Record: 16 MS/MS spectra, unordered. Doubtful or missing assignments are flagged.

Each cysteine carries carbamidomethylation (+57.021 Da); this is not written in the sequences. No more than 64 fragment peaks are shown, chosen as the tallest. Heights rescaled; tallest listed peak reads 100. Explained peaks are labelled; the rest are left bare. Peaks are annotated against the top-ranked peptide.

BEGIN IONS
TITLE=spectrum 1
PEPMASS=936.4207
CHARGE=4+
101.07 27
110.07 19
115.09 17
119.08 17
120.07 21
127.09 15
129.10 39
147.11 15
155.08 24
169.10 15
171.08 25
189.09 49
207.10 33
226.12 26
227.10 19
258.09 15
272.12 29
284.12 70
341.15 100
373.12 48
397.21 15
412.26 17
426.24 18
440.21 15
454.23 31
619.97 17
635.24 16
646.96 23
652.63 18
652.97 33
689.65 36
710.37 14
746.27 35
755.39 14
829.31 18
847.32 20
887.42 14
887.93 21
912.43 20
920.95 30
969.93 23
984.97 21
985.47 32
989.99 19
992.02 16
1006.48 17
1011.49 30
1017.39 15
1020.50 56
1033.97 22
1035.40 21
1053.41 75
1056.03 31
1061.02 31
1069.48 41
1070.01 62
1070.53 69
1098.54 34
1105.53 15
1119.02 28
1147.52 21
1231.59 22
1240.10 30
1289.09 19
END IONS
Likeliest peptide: no reliable match

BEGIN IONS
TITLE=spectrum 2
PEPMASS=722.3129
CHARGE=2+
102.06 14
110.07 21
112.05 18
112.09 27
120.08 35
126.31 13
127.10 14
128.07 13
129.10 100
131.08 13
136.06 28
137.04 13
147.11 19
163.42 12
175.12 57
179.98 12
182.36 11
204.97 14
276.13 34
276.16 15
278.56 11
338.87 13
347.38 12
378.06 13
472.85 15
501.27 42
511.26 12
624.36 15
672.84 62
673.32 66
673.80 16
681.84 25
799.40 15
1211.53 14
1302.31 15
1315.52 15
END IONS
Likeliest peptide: unassigned

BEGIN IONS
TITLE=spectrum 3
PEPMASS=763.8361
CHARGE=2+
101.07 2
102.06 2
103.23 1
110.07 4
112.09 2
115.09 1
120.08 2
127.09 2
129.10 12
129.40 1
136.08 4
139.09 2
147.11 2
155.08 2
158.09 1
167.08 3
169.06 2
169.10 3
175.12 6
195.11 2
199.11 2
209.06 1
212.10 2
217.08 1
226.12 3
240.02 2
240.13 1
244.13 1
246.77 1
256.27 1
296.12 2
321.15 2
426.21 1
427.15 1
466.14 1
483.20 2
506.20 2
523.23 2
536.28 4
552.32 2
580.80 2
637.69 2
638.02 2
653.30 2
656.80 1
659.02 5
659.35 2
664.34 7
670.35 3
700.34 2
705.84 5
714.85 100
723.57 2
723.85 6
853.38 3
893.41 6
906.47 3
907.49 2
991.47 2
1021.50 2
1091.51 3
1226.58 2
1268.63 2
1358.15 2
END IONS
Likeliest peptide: unknown

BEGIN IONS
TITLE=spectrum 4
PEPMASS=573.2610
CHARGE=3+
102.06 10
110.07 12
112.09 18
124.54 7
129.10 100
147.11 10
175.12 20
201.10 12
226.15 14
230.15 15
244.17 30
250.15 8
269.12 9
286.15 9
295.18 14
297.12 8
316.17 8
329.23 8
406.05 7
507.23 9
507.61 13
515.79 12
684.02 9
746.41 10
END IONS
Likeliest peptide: none found

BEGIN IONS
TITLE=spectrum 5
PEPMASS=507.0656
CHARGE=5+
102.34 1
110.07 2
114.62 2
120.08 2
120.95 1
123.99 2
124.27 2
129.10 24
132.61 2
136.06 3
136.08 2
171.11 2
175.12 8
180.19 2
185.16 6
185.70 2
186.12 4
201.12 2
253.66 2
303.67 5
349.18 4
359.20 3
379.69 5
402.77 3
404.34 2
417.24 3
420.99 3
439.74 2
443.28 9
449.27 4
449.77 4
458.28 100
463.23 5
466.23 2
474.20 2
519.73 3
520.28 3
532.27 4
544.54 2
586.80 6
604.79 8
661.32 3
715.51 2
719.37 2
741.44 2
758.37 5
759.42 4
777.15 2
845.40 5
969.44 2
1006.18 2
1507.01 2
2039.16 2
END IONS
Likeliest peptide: unknown

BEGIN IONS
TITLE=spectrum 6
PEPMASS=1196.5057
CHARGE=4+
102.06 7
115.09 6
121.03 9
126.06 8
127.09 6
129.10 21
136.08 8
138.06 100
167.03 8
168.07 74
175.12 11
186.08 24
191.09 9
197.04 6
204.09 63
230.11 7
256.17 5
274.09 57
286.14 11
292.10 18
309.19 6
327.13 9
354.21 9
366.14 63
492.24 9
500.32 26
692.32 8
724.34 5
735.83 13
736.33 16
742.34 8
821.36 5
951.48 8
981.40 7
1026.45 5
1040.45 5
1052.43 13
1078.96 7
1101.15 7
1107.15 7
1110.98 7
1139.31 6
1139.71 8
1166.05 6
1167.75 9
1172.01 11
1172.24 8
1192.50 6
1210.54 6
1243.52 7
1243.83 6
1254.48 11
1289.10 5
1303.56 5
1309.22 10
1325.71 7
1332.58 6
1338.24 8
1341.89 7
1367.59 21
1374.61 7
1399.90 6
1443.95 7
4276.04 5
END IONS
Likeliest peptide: no peptide assigned

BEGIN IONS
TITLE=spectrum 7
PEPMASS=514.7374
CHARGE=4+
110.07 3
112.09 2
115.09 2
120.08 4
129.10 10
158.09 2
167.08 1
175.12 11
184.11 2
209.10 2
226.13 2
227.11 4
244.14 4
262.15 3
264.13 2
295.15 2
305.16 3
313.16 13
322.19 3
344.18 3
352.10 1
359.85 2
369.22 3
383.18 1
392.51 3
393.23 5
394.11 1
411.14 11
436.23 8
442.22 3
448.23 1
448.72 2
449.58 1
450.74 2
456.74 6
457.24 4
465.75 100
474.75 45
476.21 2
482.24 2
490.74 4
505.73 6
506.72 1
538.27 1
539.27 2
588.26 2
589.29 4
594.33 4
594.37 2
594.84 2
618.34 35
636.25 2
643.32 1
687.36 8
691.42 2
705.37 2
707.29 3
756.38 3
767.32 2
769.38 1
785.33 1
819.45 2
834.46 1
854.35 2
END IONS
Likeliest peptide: no confident match

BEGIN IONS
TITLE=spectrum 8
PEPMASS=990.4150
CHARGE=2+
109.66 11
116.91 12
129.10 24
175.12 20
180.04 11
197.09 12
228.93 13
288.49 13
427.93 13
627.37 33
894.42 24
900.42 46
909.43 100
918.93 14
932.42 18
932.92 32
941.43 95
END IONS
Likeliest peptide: unknown

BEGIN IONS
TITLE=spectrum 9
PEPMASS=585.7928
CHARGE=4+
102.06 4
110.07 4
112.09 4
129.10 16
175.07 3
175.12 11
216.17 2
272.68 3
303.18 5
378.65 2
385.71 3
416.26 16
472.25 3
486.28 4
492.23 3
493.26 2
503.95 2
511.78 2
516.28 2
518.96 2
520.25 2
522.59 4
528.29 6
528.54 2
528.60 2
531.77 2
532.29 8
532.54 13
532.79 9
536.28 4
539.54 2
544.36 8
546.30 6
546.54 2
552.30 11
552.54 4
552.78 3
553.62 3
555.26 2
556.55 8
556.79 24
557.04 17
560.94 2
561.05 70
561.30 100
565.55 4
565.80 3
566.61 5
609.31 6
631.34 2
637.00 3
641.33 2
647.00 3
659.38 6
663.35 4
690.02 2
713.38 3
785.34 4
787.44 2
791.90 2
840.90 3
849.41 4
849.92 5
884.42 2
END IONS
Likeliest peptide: no confident match

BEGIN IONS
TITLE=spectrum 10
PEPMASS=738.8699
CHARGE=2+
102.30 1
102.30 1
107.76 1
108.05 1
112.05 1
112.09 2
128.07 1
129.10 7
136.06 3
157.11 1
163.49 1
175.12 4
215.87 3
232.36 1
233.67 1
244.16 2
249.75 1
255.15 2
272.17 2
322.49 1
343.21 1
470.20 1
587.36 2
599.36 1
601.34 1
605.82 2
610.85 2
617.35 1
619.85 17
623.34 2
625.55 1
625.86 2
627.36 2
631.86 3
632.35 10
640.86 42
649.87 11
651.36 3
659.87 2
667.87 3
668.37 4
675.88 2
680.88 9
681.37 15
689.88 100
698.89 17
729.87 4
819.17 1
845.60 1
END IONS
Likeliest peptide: not identified

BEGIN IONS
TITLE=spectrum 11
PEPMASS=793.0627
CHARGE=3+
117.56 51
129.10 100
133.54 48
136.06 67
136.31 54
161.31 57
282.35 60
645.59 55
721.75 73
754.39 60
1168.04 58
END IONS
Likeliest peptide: no peptide assigned

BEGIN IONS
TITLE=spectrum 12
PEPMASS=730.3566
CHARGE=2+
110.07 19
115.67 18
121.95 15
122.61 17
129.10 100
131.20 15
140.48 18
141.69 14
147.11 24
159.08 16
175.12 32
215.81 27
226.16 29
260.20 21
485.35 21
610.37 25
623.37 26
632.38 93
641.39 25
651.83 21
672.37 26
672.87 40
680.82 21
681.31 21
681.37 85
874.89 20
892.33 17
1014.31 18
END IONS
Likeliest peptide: unidentified

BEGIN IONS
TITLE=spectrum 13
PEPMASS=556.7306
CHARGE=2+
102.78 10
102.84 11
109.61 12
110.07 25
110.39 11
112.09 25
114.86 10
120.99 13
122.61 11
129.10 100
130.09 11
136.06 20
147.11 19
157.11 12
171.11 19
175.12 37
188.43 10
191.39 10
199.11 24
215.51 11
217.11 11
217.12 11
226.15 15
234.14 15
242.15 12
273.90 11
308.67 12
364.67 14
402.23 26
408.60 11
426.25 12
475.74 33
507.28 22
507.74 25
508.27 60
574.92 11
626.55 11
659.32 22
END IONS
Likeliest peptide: unknown

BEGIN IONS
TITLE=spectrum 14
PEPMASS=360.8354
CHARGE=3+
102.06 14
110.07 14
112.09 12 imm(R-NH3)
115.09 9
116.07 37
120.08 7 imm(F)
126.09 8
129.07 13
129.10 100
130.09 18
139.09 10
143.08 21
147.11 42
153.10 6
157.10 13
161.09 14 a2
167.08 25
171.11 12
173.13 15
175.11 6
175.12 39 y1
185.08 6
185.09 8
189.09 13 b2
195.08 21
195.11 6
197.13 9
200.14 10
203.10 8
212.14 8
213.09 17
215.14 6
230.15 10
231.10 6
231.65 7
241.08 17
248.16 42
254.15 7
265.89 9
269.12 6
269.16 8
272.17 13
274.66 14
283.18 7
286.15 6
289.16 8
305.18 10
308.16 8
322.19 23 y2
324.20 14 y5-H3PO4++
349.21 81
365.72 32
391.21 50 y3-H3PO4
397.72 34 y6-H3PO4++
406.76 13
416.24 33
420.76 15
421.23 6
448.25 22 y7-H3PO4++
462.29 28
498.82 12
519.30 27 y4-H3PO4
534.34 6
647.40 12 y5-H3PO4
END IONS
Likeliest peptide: STM(ox)KKS(ph)FR
How sure: firm, 99%
Competing matches: none
Precursor mass error: +0.8 ppm
Bond coverage: 3 of 7

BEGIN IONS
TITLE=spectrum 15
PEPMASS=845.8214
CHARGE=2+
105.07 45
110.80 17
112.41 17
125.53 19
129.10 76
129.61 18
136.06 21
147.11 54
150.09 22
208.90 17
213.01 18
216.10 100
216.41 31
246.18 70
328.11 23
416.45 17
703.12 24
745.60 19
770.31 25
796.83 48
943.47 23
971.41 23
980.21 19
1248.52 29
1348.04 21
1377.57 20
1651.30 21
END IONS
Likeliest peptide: no confident match

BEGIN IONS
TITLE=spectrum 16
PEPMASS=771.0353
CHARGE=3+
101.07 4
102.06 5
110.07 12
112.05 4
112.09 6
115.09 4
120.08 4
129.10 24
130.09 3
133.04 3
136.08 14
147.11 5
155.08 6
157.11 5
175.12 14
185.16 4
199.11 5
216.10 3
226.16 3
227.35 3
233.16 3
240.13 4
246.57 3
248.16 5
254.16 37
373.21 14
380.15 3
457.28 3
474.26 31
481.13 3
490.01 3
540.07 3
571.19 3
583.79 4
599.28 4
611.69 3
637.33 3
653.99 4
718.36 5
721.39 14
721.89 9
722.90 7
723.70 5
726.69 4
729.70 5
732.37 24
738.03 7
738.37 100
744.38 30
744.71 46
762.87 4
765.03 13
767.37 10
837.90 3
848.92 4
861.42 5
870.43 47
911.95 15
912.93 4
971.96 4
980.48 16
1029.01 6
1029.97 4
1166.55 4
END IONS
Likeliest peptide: unknown

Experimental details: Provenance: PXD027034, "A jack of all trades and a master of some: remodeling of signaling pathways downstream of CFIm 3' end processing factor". Source organism: Homo sapiens. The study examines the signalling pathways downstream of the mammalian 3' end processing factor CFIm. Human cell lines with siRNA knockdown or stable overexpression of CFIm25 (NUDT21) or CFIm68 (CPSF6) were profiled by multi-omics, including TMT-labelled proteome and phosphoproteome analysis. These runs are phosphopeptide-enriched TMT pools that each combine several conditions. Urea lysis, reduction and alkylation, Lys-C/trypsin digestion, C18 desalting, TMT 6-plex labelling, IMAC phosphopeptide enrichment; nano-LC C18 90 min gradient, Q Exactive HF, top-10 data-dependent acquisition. Instrument used: Q Exactive HF.